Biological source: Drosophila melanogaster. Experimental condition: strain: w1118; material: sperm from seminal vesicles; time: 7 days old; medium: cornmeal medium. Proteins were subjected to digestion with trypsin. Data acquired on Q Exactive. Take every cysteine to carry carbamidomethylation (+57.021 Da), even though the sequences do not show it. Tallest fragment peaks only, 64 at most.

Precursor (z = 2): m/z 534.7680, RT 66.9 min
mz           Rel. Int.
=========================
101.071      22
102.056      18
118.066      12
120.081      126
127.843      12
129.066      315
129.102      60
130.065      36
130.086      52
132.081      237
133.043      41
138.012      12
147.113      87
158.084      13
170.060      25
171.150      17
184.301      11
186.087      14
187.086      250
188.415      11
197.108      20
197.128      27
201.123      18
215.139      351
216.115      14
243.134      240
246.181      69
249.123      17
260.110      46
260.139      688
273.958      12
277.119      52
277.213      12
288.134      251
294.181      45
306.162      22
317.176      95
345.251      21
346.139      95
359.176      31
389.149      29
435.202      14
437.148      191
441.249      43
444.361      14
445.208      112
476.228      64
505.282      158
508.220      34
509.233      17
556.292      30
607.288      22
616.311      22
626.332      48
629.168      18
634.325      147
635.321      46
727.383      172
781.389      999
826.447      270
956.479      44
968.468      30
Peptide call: TWFECVVK
Confidence: fairly high
Modifications: only the fixed ones; Formula: C50H73N11O13S; Monoisotopic mass: 1067.5110 Da; Explained intensity: 51%; Organism: Drosophila melanogaster; Precursor neutral mass: 1067.521 Da; Stretches of unproven order: T1-W2
Peak assignments:
- Imm-E, 102.056
- Imm-F, 120.081
- y1-H2O, 129.102
- y1-NH3, 130.086
- Imm-C(cam), 133.043
- y1, 147.113
- y2, 246.181
- FE-CO internal, 249.123
- a2, 260.139
- FE internal, 277.119
- b2, 288.134
- y3, 345.251
- CVV internal, 359.176
- ECV internal, 389.149
- b3, 435.202
- FEC internal, 437.148
- y4, 505.282
- y5-H2O, 616.311
- y5, 634.325
- y6, 781.389